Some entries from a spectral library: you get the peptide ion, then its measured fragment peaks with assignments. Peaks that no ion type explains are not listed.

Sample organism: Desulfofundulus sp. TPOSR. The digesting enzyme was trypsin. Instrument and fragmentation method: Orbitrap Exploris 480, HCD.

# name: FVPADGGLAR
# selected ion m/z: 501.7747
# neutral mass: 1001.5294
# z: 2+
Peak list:
120.081 32 "immonium F"
141.103 18 "internal PA-CO"
169.098 18 "internal PA"
175.119 4 "y1"
219.150 47 "a2"
246.158 1 "y2"
247.145 10 "b2"
284.125 6 "internal PAD"
369.700 3 "y8-H2O++"
378.705 100 "y8++"
416.265 3 "y4"
473.285 27 "y5"
588.312 51 "y6"
641.340 1 "y7-H2O"
659.350 48 "y7"
739.377 3 "b8-H2O"
756.404 92 "y8"
Estimated confidence: 99%

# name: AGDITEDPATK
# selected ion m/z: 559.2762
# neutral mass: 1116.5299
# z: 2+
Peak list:
101.072 3 "a2"
129.067 10 "b2"
129.103 100 "y1-H2O"
130.087 4 "y1-NH3"
147.113 10 "y1"
244.094 50 "b3"
248.162 5 "y2"
329.185 18 "a4"
357.182 4 "b4"
416.253 47 "y4"
531.282 13 "y5"
660.325 21 "y6"
761.372 84 "y7"
874.454 12 "y8"
1046.510 5 "y10"
Estimated confidence: 99%

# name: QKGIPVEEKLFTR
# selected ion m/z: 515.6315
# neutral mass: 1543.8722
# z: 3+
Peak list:
101.071 32 "a1"
102.055 39 "immonium E"
120.081 13 "immonium F"
175.120 20 "y1"
239.152 11 "b2-H2O"
240.134 19 "b2-NH3"
410.243 13 "b4-NH3"
423.237 21 "y3"
509.631 44 "parent-H2O+++"
509.962 57 "parent-NH3+++"
511.292 13 "y8++"
536.323 33 "y4"
559.817 100 "y9++"
644.867 11 "y11++"
664.419 14 "y5"
793.459 13 "y6"
922.505 23 "y7"
Estimated confidence: 90%